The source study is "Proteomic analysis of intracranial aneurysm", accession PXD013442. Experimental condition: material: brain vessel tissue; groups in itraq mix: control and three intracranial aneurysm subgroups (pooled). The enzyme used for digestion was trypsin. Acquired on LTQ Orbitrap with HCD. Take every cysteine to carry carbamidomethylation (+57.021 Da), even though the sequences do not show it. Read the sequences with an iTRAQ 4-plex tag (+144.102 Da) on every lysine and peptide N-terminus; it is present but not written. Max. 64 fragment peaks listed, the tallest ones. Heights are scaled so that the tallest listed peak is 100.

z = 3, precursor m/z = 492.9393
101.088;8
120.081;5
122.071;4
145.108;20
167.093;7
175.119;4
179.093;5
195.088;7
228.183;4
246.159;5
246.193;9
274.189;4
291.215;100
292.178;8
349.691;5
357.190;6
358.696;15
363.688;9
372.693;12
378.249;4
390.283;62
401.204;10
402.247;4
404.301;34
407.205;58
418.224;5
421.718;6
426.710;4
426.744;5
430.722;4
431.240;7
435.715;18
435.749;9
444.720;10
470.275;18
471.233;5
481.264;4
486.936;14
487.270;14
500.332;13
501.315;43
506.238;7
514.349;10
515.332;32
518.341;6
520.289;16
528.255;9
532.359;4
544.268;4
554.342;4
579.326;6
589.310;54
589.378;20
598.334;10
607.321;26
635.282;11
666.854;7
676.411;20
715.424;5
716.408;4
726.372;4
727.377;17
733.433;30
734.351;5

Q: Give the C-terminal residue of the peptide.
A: Lysine, i.e. K.

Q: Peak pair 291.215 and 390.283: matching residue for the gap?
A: Observed 99.068, residue mass 99.068, matched to valine (V).

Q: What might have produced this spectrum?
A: FDLSHGSAQVK
How sure: confident

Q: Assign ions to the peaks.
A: F immonium (120.081); tag ion (145.108); internal-HG-CO (167.093); internal-HG (195.088); y1-NH3 (274.189); y1 (291.215); b1 (292.178); b5-H2O 2+ (363.688); b5 2+ (372.693); y2 (390.283); b6 2+ (401.204); b2 (407.205); y7-H2O 2+ (426.744); b7-H2O 2+ (435.715); y7 2+ (435.749); b7 2+ (444.720); b8-H2O 2+ (471.233); parent-H2O 3+ (486.936); parent-NH3 3+ (487.270); y3-H2O (500.332); y3-NH3 (501.315); y3 (518.341); b3 (520.289); b9 2+ (544.268); a4 (579.326); b4-H2O (589.310); y4 (589.378); b4 (607.321); y5 (676.411); y6-H2O (715.424); y6-NH3 (716.408); b5-H2O (726.372); y6 (733.433)

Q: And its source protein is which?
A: Hemoglobin subunit alpha (HBA1, P69905), residues 47 to 57 (shared; other genes: 1).